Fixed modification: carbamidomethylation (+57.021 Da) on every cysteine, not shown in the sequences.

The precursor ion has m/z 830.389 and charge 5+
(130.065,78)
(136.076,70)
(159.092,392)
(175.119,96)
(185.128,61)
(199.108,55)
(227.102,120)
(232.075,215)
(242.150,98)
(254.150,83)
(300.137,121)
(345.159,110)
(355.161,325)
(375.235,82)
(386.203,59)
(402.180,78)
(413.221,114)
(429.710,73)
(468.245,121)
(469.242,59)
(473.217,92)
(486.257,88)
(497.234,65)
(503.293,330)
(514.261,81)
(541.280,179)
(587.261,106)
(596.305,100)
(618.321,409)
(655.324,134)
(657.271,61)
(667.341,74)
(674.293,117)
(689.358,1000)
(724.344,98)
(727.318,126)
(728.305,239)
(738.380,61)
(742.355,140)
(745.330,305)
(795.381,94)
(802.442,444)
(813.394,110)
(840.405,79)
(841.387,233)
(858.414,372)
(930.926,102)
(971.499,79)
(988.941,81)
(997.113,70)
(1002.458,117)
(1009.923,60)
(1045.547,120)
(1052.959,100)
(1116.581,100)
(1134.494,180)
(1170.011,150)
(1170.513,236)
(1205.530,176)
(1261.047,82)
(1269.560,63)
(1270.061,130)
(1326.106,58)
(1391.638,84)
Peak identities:
136.076	Y immonium
159.092	W immonium
175.119	y1
185.128	internal-AI
199.108	internal-TP
227.102	internal-PE
232.075	b2
242.150	internal-LQ
345.159	b3
355.161	internal-PEQ
375.235	y3
386.203	internal-NSAI
402.180	internal-CLQ
468.245	internal-PEQL
473.217	b4
503.293	y4
587.261	b5
596.305	internal-PEQLQ
618.321	y5
657.271	b6-NH3
667.341	internal-PEQLQA
674.293	b6
689.358	y6
727.318	b7-H2O
728.305	b7-NH3
745.330	b7
802.442	y7
840.405	b8-H2O
841.387	b8-NH3
858.414	b8
930.926	y16 2+
971.499	b9
1002.458	y26 3+
1045.547	y9
1052.959	y18 2+
1116.581	y10
1134.494	y19 2+
1170.011	y20 2+
1170.513	y20 2+ isotope
1205.530	y21 2+
1261.047	y22-NH3 2+
1269.560	y22 2+
1270.061	y22 2+ isotope
1326.106	y23 2+
1391.638	y12
Match: ACLQNSAIIATPEQLQAAYEDGFHQCDAGWLADQTVR
Confidence in the match: secure
Modifications: only the fixed ones | Theoretical neutral mass: 4146.9164 Da | Explained intensity: 81% | Bond coverage: 25 of 36 | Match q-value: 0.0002 | Protein: Aggrecan core protein (ACAN, P16112) | Location: 174-210 | Species: Homo sapiens | Order not shown by the fragments: A1-C2, A10-T11, P12-Q14, E20-D21, G22-Q25, C26-D27, G29-W30, T35-V36

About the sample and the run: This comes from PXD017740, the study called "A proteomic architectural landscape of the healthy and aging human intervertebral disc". The origin of the sample is Homo sapiens. Sample conditions: material: intervertebral disc; extract: 4M guanidine hydrochloride extract, tryptic peptides; fraction: high pH reversed-phase fraction 2. Protein digestion was performed with trypsin. Measured on Orbitrap Fusion Lumos (HCD).